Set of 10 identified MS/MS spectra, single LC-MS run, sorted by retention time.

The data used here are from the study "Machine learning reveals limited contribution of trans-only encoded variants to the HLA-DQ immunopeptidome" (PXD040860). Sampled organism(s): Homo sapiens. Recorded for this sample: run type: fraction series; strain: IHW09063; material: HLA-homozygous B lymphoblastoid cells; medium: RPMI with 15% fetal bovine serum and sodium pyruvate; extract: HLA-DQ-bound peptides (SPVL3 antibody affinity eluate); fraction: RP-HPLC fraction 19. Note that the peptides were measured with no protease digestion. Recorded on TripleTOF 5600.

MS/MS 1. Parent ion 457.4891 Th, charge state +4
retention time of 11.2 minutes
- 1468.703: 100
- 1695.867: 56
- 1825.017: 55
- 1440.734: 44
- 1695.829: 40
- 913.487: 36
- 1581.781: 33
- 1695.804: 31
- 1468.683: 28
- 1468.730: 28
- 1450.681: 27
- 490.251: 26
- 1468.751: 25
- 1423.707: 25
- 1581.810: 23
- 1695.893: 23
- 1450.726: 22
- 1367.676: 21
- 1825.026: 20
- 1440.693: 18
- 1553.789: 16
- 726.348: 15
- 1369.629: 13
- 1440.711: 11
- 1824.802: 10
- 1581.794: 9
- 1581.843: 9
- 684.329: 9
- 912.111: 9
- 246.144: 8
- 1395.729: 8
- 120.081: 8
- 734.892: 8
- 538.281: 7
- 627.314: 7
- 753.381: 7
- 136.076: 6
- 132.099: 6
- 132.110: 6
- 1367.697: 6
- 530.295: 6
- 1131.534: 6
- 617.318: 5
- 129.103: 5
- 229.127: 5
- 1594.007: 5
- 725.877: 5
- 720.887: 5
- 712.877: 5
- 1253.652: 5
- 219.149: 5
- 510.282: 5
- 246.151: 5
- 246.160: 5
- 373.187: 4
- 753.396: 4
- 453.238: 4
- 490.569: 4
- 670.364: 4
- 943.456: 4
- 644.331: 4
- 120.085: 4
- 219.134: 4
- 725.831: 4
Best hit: FPRHTNASARDNTINL
Reliability: 0.90
Other candidates: none close
Fragment ions: 132.099 y1, 246.144 y2, 538.281 b4, 753.381 b6, 1253.652 b11, 627.314 b11(2+), 1367.676 b12, 684.329 b12(2+), 1468.703 b13, 490.251 b13(3+), 1581.794 b14, 1695.829 b15, 1450.681 b13-H2O, 725.831 b13-H2O(2+), 726.348 b13-NH3(2+), 1440.711 a13, 1553.789 a14, 453.238 prec-NH3(4+), 120.081 imm(F)

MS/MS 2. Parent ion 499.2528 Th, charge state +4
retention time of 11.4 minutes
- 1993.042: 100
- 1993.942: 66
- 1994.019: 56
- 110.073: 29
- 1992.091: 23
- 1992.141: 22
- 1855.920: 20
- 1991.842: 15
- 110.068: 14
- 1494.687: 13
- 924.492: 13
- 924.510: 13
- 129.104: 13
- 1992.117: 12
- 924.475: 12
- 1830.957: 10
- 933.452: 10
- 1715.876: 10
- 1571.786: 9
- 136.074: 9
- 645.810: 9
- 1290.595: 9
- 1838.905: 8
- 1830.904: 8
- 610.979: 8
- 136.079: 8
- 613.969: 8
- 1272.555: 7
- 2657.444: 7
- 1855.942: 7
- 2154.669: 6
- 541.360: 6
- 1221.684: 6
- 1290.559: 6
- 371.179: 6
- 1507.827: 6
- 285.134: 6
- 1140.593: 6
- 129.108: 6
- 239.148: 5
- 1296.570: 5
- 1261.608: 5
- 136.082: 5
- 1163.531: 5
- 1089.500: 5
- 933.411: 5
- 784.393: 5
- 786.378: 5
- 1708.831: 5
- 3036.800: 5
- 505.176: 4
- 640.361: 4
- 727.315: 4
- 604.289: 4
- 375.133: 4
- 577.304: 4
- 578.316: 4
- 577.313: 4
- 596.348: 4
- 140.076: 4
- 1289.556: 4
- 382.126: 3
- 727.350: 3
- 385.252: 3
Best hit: HFANRDITDHMDRLPR
Reliability: 0.90
Other candidates: none close
Fragment ions: 385.252 y3, 541.360 y4, 924.475 y7, 1140.593 y9, 285.134 b2, 371.179 b6(2+), 604.289 b10(2+), 727.315 b12(2+), 1838.905 y15-H2O, 110.073 imm(H)

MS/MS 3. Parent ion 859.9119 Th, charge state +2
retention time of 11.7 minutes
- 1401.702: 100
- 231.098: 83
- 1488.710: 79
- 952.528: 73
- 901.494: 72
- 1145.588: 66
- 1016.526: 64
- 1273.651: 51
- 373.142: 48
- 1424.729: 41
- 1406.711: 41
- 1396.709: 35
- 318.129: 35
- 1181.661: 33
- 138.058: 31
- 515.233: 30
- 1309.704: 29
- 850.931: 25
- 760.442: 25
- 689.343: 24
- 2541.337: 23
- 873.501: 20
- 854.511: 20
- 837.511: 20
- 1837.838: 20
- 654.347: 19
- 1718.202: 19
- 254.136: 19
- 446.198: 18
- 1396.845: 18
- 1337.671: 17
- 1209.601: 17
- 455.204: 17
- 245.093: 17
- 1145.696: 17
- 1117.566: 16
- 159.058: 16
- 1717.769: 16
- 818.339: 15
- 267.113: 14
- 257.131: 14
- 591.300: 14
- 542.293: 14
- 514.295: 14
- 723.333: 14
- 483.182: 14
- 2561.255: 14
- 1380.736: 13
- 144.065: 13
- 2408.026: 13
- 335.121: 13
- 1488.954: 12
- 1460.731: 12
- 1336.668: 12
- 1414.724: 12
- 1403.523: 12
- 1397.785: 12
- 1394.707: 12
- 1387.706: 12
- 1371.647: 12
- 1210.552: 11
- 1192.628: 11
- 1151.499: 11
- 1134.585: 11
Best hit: SAINRM[Oxidation]VIDEQQSPD
Reliability: 0.99
Other candidates: none close
Fragment ions: 231.098 y2, 318.129 y3, 446.198 y4, 818.339 y7, 542.293 b5, 689.343 b6, 901.494 b8, 1016.526 b9, 1145.588 b10, 1273.651 b11, 1401.702 b12, 1488.710 b13, 952.528 b9-CH4SO, 1337.671 b12-CH4SO, 1424.729 b13-CH4SO, 873.501 a8, 1117.566 a10, 1460.731 a13, 850.931 prec-H2O(2+), 373.142 int(DEQ)

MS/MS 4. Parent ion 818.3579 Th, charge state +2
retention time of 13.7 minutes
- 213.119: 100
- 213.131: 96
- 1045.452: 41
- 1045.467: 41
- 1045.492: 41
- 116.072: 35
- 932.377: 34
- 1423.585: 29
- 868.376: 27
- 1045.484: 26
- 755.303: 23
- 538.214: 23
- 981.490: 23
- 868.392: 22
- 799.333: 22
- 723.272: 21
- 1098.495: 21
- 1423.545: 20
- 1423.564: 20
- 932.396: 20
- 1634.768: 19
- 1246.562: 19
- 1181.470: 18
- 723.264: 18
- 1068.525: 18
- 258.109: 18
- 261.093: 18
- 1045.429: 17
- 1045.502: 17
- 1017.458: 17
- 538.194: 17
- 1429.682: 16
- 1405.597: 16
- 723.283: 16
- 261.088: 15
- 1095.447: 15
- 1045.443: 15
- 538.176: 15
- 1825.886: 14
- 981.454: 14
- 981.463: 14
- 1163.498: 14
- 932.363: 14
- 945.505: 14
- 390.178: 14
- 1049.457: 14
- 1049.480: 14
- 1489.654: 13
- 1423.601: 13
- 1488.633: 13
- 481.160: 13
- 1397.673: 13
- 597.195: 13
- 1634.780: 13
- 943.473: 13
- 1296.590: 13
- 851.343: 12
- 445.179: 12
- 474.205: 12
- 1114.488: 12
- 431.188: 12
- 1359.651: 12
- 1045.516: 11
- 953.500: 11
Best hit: [Acetyl]-AM[Oxidation]NYNAKDEVDGGPP
Reliability: 0.99
Other candidates: none close
Fragment ions: 116.072 y1, 213.119 y2, 1098.495 y11, 261.088 b2, 538.194 b4, 723.272 b6, 851.343 b7, 1095.447 b9, 1423.585 b13, 1405.597 b13-H2O

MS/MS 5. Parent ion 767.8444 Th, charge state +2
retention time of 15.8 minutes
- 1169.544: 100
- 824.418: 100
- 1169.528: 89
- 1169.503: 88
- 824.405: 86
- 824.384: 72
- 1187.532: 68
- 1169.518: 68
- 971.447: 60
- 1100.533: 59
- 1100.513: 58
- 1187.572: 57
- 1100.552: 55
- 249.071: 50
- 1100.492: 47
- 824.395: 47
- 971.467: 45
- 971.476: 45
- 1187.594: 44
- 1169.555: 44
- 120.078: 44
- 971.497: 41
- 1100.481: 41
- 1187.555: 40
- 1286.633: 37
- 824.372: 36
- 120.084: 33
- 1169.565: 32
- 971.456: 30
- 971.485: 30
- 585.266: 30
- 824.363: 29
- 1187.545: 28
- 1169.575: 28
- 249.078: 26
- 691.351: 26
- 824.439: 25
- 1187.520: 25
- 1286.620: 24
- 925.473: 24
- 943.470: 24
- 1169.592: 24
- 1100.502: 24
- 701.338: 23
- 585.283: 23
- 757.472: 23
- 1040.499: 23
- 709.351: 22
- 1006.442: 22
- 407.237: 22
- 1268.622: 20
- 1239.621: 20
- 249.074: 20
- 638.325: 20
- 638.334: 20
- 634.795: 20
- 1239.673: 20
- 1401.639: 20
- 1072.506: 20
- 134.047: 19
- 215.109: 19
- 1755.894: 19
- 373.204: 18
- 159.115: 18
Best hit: GVLHSGSADFESVDD
Reliability: 0.99
Other candidates: none close
Fragment ions: 134.047 y1, 249.071 y2, 407.237 b4, 638.325 b7, 709.351 b8, 824.395 b9, 971.456 b10, 1100.502 b11, 1187.532 b12, 1286.620 b13, 1401.639 b14, 701.338 b14(2+), 691.351 b8-H2O, 1169.518 b12-H2O, 585.266 b12-H2O(2+), 1268.622 b13-H2O, 634.795 b13-H2O(2+), 943.470 a10, 1072.506 a11, 120.078 imm(F)

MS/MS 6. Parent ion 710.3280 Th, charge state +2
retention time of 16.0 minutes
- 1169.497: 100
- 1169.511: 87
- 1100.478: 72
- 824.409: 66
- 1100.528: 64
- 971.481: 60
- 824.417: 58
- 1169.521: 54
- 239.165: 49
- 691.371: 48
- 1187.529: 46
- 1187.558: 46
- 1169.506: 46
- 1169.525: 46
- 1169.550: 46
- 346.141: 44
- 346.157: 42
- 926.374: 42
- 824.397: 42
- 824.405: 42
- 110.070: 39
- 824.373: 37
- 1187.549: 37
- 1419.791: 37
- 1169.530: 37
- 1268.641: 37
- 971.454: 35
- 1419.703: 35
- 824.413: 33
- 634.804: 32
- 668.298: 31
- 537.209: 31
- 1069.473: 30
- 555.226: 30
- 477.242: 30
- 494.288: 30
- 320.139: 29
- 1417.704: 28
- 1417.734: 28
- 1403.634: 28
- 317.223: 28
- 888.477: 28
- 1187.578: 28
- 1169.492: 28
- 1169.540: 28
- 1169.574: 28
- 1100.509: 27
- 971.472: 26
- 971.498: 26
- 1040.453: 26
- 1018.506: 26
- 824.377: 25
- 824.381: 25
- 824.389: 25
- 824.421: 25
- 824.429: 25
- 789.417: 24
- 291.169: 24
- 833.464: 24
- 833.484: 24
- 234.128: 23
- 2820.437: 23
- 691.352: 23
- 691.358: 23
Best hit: GVLHSGSADFESVD
Reliability: 0.90
Other candidates: none close
Fragment ions: 320.139 y3, 926.374 y9, 824.389 b9, 971.454 b10, 1100.509 b11, 1187.529 b12, 691.352 b8-H2O, 1169.521 b12-H2O, 634.804 b13-H2O(2+), 110.070 imm(H)

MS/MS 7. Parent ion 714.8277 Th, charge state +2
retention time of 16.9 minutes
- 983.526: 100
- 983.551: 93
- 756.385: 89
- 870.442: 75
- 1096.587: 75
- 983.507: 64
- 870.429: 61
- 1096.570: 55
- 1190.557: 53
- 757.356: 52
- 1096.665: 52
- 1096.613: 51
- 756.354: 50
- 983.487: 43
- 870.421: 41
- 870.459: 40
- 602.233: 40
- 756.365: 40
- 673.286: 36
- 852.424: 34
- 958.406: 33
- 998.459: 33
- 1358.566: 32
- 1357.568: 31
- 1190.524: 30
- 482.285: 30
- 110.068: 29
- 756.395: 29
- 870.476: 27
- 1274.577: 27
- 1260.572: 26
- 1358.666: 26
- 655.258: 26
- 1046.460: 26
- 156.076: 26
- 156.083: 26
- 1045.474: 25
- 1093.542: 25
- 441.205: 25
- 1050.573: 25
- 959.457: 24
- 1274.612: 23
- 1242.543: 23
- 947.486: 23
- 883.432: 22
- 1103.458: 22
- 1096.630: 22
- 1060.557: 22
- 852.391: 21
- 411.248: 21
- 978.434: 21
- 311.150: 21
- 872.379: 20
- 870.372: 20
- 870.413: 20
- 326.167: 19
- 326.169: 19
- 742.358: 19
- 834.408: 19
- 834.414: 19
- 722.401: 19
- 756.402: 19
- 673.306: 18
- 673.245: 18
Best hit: APASGSSDPLDFQH
Reliability: 0.90
Other candidates: none close
Fragment ions: 156.076 y1, 756.365 y6, 958.406 y8, 1045.474 y9, 1260.572 y12, 1357.568 y13, 673.286 b8, 883.432 b10, 998.459 b11, 1242.543 y12-H2O, 655.258 b8-H2O, 1046.460 y9 isotope, 1358.566 y13 isotope

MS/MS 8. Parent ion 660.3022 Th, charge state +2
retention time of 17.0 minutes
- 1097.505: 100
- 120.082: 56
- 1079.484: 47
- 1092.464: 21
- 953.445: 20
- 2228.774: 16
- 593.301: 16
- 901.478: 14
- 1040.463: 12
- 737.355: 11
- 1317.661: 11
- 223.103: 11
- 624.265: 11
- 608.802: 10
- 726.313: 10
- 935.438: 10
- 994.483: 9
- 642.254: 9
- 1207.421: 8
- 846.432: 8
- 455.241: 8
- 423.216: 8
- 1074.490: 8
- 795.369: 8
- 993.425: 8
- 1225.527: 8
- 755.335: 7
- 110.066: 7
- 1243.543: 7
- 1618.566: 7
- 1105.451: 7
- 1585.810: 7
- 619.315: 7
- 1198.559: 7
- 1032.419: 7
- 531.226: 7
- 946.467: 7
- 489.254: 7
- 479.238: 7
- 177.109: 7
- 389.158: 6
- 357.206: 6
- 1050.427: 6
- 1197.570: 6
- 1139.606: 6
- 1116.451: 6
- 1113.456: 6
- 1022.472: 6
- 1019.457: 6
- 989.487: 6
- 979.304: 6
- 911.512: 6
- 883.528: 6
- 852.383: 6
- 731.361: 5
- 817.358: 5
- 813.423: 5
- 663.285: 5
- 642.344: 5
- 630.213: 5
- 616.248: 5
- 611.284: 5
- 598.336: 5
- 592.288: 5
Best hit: NLDLHGSTDSGFG
Reliability: 0.99
Other candidates: none close
Fragment ions: 223.103 y2, 1092.464 y11, 593.301 b5, 737.355 b7, 953.445 b9, 1040.463 b10, 1097.505 b11, 935.438 b9-H2O, 1022.472 b10-H2O, 1079.484 b11-H2O, 120.082 imm(F)

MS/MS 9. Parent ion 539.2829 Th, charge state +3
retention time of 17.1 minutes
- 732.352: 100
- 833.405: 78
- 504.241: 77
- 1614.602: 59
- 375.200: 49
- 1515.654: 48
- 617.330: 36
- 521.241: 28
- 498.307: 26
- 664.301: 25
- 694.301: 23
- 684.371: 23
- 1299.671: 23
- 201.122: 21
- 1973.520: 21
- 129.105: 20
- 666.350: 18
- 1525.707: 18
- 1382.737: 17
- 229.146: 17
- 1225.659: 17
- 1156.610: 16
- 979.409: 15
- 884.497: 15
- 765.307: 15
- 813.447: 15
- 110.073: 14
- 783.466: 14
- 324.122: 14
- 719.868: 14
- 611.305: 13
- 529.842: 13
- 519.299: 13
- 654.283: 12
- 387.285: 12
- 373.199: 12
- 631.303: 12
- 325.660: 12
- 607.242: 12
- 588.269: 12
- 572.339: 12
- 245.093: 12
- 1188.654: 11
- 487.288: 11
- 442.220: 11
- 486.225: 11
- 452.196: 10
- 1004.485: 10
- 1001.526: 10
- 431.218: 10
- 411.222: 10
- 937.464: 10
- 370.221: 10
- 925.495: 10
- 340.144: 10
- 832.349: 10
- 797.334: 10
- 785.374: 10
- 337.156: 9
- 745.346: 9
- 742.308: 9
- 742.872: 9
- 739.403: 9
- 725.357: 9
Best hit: ADLQKQVTDLEAER
Reliability: 0.99
Other candidates: none close
Fragment ions: 375.200 y3, 504.241 y4, 617.330 y5, 732.352 y6, 833.405 y7, 1188.654 y10, 684.371 b6, 783.466 b7, 884.497 b8, 486.225 y4-H2O, 1299.671 y11-NH3, 666.350 b6-H2O, 498.307 int(LQKQ)

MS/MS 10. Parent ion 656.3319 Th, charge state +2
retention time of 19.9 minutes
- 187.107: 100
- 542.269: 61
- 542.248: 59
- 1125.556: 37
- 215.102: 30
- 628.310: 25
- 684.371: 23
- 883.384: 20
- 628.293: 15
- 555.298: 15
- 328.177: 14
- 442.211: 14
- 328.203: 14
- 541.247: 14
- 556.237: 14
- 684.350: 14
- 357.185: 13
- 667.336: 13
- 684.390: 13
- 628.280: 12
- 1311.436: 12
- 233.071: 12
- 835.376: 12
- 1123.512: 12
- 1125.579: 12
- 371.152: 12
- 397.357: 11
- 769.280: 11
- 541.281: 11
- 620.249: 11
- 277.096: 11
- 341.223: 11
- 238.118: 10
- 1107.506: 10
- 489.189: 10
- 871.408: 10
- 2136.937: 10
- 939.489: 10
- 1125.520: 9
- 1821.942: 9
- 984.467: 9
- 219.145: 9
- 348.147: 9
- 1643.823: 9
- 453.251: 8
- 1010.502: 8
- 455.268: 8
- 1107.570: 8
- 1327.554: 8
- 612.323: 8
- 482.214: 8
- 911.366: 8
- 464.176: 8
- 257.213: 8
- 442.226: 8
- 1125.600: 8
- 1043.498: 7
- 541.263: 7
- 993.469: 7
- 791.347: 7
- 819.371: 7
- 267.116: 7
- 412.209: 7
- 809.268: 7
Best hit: DVILNEPSADAPA
Reliability: 0.99
Other candidates: none close
Fragment ions: 187.107 y2, 628.293 y7, 871.408 y9, 984.467 y10, 215.102 b2, 328.177 b3, 555.298 b5, 684.350 b6, 939.489 b9, 1125.556 b11, 667.336 b6-NH3, 1107.506 b11-H2O, 341.223 int(ILN), 371.152 int(PSAD)